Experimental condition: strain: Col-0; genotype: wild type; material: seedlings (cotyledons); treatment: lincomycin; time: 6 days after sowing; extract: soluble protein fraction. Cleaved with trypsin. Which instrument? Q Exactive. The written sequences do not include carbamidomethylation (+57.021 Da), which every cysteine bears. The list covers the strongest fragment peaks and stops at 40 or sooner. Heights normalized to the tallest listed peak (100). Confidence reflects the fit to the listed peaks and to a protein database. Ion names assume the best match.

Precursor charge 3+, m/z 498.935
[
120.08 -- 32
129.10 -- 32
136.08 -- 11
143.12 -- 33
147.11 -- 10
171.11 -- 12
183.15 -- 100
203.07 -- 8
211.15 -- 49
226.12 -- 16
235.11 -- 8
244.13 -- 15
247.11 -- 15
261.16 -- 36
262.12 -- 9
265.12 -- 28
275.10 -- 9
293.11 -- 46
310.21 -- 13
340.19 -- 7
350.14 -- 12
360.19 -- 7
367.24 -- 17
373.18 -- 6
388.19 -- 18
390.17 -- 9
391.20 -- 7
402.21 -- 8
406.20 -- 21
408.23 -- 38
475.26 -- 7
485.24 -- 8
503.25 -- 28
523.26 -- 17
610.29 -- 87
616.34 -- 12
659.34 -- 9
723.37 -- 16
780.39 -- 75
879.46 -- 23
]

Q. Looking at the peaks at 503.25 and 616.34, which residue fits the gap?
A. The spacing of 113.09 matches leucine or isoleucine (L/I), whose residue mass is 113.08.

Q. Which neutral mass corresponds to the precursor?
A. Neutral mass = 3 × (m/z − 1.00728) = 1493.783 Da.

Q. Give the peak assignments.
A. y1 = 147.11, y2 = 261.16, y3 = 408.23, y4 = 523.26, y5 = 610.29, y6 = 723.37, y7 = 780.39, y8 = 879.46, b2 = 293.11, b3 = 406.20, b4 = 503.25, b5 = 616.34, y1-H2O = 129.10, y2-NH3 = 244.13, b2-H2O = 275.10, b3-H2O = 388.19, b4-H2O = 485.24, a2 = 265.12, int GI-CO = 143.12, int GI = 171.11, int IP-CO = 183.15, int SD = 203.07, int IP = 211.15, int FN = 262.12, int PIV = 310.21, int SDF = 350.14, int PIVG = 367.24, imm F = 120.08, imm Y = 136.08

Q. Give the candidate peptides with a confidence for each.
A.
1. EYIPIVGISDFNK | almost certain